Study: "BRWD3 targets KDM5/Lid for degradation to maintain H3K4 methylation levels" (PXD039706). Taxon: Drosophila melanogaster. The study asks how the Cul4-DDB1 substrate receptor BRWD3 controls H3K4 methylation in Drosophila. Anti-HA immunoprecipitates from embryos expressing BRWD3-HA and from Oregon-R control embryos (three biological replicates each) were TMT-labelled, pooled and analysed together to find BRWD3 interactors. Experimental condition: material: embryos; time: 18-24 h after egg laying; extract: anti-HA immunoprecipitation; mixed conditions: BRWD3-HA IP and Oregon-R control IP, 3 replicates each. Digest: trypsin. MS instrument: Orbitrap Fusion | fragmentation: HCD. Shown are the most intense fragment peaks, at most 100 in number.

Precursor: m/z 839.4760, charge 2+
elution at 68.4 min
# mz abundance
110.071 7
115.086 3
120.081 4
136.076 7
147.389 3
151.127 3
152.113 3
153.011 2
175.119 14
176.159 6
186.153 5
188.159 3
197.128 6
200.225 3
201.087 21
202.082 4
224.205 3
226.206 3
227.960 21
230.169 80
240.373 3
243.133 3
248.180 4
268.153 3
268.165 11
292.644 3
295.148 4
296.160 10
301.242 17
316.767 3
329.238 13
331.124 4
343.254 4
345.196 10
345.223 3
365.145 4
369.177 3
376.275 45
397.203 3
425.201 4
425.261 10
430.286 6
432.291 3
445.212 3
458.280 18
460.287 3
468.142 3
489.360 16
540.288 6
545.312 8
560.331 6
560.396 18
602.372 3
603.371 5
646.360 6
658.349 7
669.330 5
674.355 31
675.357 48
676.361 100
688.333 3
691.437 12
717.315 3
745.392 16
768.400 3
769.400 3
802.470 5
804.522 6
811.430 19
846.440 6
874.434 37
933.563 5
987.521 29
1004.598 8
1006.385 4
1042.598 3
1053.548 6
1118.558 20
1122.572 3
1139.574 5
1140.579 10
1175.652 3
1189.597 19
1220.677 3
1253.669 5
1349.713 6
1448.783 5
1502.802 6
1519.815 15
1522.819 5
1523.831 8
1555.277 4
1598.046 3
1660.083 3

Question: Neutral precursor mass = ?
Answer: Multiplying (m/z − 1.00728) by 2 gives a neutral mass of 1676.937 Da.

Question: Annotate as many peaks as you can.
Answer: 230.169 whole tag, 675.357 y10^2, 376.275 y1, 874.434 b6, 674.355 b4, 987.521 b7, 201.087 internal EA, 1118.558 b8, 1189.597 b9, 458.280 b2, 560.396 y3, 301.242 a1, 745.392 b5, 489.360 y2, 329.238 b1, 691.437 y4, 545.312 b3, 1004.598 y7, 846.440 a6, 430.286 a2, 804.522 y5, 646.360 a4, 1349.713 y10, 933.563 y6, 243.133 internal EL, 1220.677 y9, 445.212 internal AELM

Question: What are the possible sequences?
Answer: (+229.16)-VESEAELMAIK(+229.16), confident

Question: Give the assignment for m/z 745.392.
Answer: The annotation at m/z 745.392 is b5, which stands for the first 5 residues (VESEA), charge 1+.